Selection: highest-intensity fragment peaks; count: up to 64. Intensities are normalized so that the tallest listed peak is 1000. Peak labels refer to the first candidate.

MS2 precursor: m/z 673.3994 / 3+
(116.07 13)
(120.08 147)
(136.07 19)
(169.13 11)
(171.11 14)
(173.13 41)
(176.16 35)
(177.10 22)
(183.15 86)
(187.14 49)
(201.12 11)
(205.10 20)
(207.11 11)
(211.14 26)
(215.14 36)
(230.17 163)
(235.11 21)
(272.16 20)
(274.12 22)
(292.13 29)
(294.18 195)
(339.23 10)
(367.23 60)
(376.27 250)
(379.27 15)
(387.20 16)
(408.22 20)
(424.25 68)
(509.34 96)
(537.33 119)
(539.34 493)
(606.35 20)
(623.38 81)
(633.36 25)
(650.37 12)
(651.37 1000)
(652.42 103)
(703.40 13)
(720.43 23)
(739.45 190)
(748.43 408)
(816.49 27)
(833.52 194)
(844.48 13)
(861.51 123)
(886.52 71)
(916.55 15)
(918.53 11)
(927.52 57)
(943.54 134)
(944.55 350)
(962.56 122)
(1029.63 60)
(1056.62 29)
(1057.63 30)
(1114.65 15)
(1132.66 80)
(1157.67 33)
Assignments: 376.27 = y_1+ | 539.34 = y_2+ | 652.42 = y_3+ | 739.45 = y_4+ | 886.52 = y_5+ | 943.54 = y_6+ | 1056.62 = y_7+ | 1157.67 = y_8+ | 367.23 = b_1+ | 424.25 = b_2+ | 537.33 = b_3+ | 651.37 = b_4+ | 748.43 = b_5+ | 861.51 = b_6+ | 962.56 = b_7+ | 1132.66 = b_9+ | 633.36 = b_4-H2O+ | 844.48 = b_6-NH3+ | 944.55 = b_7-H2O+ | 1057.63 = b_8-H2O+ | 1114.65 = b_9-H2O+ | 339.23 = a_1+ | 509.34 = a_3+ | 623.38 = a_4+ | 720.43 = a_5+ | 833.52 = a_6+ | 171.11 = int. GI | 173.13 = int. SI-CO | 177.10 = int. GF-CO | 183.15 = int. PL-CO | 187.14 = int. LT-CO | 201.12 = int. SI | 205.10 = int. GF | 207.11 = int. FS-CO | 211.14 = int. PL | 215.14 = int. LT | 235.11 = int. FS | 272.16 = int. TIG | 274.12 = int. GFS-H2O | 292.13 = int. GFS | 120.08 = Imm-F | 136.07 = Imm-Y | 230.17 = whole tag
Peptide call: (+229.16)-HGINPLTIGFSIYK(+229.16) (prob. 99%)
Modifications: a TMT 6/10/11-plex tag on the N-terminus and a TMT 6/10/11-plex tag on K14
Elemental formula: C90[13C]8H154N20[15N]2O23
Calculated mass: 2017.1766 Da
Share of listed intensity explained: 90%
Backbone bonds with an ion: 13 of 13
From protein: Uncharacterized protein (NEMVEDRAFT_v1g243450, A7S7W7)
Organism: Nematostella vectensis
Stretches of unproven order: none

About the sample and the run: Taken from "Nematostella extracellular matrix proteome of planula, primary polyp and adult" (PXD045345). Source organism: Nematostella vectensis. Experimental condition: material: decellularized mesoglea (extracellular matrix). Peptides were generated by digestion with trypsin. Source instrument: Q Exactive.